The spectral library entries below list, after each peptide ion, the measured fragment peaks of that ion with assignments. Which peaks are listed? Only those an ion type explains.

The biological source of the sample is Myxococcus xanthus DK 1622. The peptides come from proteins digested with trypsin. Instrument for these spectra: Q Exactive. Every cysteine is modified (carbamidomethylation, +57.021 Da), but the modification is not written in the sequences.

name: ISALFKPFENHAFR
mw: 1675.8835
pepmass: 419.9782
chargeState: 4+
      m/z    Height Annotation
  120.081       793     imm F
  131.082       758 SA-CO internal
  157.134       314 AL-CO internal
  158.093        49    y1-NH3
  159.076       381 SA internal
  173.128       306        a2
  175.119       356        y1
  183.114        48    b2-H2O
  185.129       165 AL internal
  201.123       174        b2
  217.134       272 PF-CO internal
  233.165       323 LF-CO internal
  245.129       190 PF internal
  254.151        42    b3-H2O
  261.161        79 LF internal
  265.646        52      y4^2
  272.161       264        b3
  276.171       455 FK internal
  322.188       194        y2
  374.169        75 PFE internal
  393.225       410        y3
  460.723       181      y7^2
  500.736       237  y8-NH3^2
  509.250       999      y8^2
  521.942        50     y13^3
  530.282       148        y4
  564.786        68  y9-NH3^2
  573.296       288      y9^2
  644.328       258        y5
  646.834        50     y10^2
  773.370       269        y6
  920.434       271        y7
 1000.462        80    y8-NH3
 1017.493       975        y8
END
Estimated probability: 0.99

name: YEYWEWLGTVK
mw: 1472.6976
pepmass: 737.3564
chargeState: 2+
      m/z    Height Annotation
  102.056        40     imm E
  129.103        80    y1-H2O
  130.086        39    y1-NH3
  136.076       999     imm Y
  147.113        86        y1
  159.077        38 GT internal
  159.092       103     imm W
  173.129        18 TV-CO internal
  201.124        24 TV internal
  246.181        46        y2
  265.118       578        a2
  288.134        18 WE-CO internal
  293.113       553        b2
  316.129        63 WE internal
  322.155       106 YW-CO internal
  347.229        44        y3
  350.150        81 YW internal
  386.240        42    y4-H2O
  404.250       166        y4
  456.177        68        b3
  479.194        59 EYW internal
  502.210        25 WEW internal
  517.335       104        y5
  642.251        20        b4
  703.414       180        y6
  814.449        49    y7-H2O
  832.456       218        y7
 1018.537       181        y8
 1181.598       176        y9
 1310.635        28       y10
END
Estimated probability: 0.99